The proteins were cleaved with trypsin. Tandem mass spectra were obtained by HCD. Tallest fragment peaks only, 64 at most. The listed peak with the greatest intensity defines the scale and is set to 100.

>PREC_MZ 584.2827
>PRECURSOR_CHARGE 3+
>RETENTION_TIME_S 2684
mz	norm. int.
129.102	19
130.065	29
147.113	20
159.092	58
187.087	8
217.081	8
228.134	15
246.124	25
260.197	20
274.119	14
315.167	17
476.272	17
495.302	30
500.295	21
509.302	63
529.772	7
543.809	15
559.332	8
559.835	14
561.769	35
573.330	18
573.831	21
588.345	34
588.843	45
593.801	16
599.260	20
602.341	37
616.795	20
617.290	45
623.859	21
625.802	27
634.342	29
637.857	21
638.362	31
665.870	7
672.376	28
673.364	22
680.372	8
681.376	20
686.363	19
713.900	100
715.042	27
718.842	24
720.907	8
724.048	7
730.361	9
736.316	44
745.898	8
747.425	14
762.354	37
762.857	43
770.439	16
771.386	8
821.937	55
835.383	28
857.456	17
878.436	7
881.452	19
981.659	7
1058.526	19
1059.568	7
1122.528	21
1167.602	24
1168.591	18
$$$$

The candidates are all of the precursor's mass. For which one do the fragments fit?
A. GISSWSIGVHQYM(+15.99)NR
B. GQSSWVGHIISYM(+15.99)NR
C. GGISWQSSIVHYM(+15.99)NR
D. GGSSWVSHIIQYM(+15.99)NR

C, i.e. GGISWQSSIVHYM(+15.99)NR.

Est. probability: 99%
Fragment assignments: imm(W) at 159.09; y10-NH3²⁺ at 617.29; y5 at 736.32; y12²⁺+i at 762.86; y12²⁺ at 762.35; y9²⁺ at 561.77; y6 at 835.38; y10²⁺ at 625.80; y11²⁺ at 718.84; y9 at 1122.53; y4 at 599.26; y10-H2O²⁺ at 616.80; b4 at 315.17; y10-CH4SO²⁺ at 593.80; b3 at 228.13; y12-CH4SO²⁺ at 730.36; y6-CH4SO at 771.39; y9-CH4SO²⁺ at 529.77